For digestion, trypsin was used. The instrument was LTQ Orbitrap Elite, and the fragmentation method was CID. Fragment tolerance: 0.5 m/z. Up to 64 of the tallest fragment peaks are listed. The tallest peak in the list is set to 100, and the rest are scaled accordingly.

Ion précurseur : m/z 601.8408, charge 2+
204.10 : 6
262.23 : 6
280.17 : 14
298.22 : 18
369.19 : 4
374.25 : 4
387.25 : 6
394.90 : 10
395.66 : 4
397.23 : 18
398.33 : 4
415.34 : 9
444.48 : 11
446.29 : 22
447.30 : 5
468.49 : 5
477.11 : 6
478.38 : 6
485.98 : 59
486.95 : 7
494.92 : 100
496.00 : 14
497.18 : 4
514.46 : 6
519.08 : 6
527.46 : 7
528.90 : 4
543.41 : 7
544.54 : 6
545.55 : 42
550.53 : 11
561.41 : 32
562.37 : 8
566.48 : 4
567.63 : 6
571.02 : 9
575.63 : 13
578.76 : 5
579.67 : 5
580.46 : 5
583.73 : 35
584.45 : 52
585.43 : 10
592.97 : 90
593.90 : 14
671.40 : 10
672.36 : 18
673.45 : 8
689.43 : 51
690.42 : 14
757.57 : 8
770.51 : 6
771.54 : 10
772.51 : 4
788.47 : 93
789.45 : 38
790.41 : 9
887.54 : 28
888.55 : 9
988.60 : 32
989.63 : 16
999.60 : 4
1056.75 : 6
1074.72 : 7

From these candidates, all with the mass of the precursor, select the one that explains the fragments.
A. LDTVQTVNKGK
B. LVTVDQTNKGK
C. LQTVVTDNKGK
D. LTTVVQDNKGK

D, LTTVVQDNKGK. b and y ions matched in the spectrum: 8 for A, 10 for B, 8 for C and 17 for D.

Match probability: 99%
Labelled peaks:
ion	m/z
y2	204.10
b3-H2O	298.22
a4	387.25
y7²⁺	394.90
b4-H2O	397.23
b4-H2O isotope	398.33
b4	415.34
y8²⁺	444.48
y4	446.29
y4 isotope	447.30
y9-H2O²⁺	485.98
y9²⁺	494.92
b5	514.46
y5-H2O	543.41
y10²⁺	545.55
y5	561.41
y5 isotope	562.37
p-H2O²⁺	592.97
y6-H2O	671.40
y6-NH3	672.36
y6-NH3 isotope	673.45
y6	689.43
y6 isotope	690.42
b7	757.57
y7-H2O	770.51
y7-NH3	771.54
y7-NH3 isotope	772.51
y7	788.47
y7 isotope	789.45
y8	887.54
y8 isotope	888.55
y9	988.60
y9 isotope	989.63
b9	999.60
b10	1056.75